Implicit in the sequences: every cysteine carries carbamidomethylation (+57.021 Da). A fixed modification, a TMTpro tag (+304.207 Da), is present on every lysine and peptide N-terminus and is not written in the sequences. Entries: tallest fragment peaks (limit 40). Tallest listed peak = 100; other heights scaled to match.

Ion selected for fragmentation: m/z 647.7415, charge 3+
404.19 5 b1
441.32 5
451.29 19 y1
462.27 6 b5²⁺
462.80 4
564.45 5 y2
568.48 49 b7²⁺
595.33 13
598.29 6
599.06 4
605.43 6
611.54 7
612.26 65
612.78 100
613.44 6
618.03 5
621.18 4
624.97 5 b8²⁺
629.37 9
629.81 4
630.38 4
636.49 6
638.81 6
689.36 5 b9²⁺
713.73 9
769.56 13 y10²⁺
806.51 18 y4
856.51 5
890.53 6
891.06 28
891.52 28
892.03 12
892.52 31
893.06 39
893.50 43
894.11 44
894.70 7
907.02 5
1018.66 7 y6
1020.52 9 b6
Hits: {"VILHRPDLELK": "99%"}
Chemical formula: C77[13C]14H155N19[15N]4O22; Protein match: Arginine deiminase (arcA, A0ABY3WJU1); Position in protein: 15-25; Observed mass: 1940.203 Da

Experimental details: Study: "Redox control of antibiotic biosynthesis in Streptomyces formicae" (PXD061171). Biological source: Streptomyces formicae. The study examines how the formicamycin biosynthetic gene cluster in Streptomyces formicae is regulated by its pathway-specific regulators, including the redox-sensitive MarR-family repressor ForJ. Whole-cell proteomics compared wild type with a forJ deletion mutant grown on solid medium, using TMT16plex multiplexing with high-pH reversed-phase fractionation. Sample conditions: material: whole-cell biomass; medium: SFM agar; time: 5 days growth. The peptides result from digestion with trypsin. Instrument = Orbitrap Eclipse; fragmentation = CID. MS2 resolution: low (0.5 m/z tolerance).